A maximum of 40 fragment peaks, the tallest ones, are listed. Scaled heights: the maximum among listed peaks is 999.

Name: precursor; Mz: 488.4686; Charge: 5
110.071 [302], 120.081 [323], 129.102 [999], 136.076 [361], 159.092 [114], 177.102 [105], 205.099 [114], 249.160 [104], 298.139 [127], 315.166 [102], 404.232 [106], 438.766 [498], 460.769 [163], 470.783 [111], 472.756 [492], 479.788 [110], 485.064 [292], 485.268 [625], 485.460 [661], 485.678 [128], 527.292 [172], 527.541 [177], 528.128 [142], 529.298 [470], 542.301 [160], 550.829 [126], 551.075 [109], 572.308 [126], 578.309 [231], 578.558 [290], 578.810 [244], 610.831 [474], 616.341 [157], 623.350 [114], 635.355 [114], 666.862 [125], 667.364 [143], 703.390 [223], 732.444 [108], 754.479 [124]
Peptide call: KADEKKFWGKYLYEIARRH, highly likely
PTMs: none | Explained intensity: 42% | Bond coverage: 6 of 18 | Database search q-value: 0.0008 | Source protein: Albumin (ALB, P02769) | Species: Bos taurus | Precursor neutral mass: 2437.307 Da
Fragment matches:
mz,ion
485.268,prec-NH3^5 iso1
472.756,y7^2
610.831,y9^2
529.298,y8^2
136.076,Imm-Y
120.081,Imm-F
110.071,Imm-H
485.064,prec-NH3^5
703.390,y11^2
298.139,b3-NH3
572.308,b5
159.092,Imm-W
315.166,b3

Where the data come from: The study covers Escherichia coli and Homo sapiens. The sample: strain: A549; material: cells. Sample preparation did not include digestion with a protease. MS instrument: Orbitrap Exploris 480 | fragmentation: HCD.